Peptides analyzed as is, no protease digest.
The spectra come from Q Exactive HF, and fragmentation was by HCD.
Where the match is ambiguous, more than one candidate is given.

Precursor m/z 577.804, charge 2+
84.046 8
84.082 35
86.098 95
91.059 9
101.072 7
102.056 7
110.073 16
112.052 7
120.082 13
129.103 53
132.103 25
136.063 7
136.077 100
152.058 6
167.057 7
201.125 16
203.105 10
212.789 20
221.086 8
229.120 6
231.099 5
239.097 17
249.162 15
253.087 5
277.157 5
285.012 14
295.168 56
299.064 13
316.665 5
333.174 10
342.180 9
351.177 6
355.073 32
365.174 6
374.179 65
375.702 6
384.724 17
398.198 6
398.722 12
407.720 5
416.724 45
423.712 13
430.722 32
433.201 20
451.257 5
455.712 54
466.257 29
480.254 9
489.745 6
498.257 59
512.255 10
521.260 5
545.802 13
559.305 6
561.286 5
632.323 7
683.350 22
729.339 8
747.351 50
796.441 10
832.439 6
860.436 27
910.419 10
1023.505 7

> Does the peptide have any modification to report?
Reportable modification: yes; oxidation on M4.

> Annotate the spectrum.
ion	m/z
immonium Y	136.08
immonium L/I	86.10
b6++	374.18
y2	295.17
b6	747.35
immonium K-NH3	84.08
b7++	430.72
b7	860.44
y1	132.10
b6-CH4SO	683.35
internal-DI-CO	201.13
parent-CH4SO++	545.80
b7-CH4SO	796.44
b8++	512.26
b6-H2O	729.34
immonium E-H2O	84.05
immonium E	102.06
b5	632.32
b8	1023.51
b6-H2O++	365.17
a7	832.44
internal-DI	229.12
b4	561.29
y2-H2O	277.16
b5++	316.67

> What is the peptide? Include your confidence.
REKM[Oxidation]ADIYL - firm, 99%

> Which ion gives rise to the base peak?
m/z: 136.077 | Ion: immonium Y | Description: the immonium ion of tyrosine